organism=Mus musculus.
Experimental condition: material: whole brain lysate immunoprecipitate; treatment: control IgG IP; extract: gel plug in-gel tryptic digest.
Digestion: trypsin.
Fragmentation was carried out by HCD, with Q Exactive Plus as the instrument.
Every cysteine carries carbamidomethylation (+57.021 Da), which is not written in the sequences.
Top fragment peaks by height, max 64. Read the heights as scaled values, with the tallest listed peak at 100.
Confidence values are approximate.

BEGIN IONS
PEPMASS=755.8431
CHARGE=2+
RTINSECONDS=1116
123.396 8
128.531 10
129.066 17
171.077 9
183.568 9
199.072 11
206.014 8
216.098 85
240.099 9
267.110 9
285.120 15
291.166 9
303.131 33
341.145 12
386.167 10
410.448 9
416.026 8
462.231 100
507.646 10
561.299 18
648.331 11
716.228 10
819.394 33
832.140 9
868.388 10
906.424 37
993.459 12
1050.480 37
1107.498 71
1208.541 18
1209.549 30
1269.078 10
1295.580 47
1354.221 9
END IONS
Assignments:
- y3 +SGK, 291.166
- y6 +GGG, 462.231
- y7 +V, 561.299
- y8 +S, 648.331
- y10 +GN, 819.394
- y11 +S, 906.424
- y12 +S, 993.459
- y13 +G, 1050.480
- y14 +G, 1107.498
- y15 +T, 1208.541
- y16 +S, 1295.580
- b2 +TN, 216.098
- b3 +S, 303.131
- b2-17, 199.072
- b3-18, 285.120
- b4-18, 386.167
Peptide: TNSTGGSSGNSVGGGSGK [0.99]
Monoisotopic mass: 1509.6655 Da
Protein match: ELKS/Rab6-interacting/CAST family member 1 (Erc1, Q99MI1)
Taxon: Mus musculus
Neutral mass: 1509.672 Da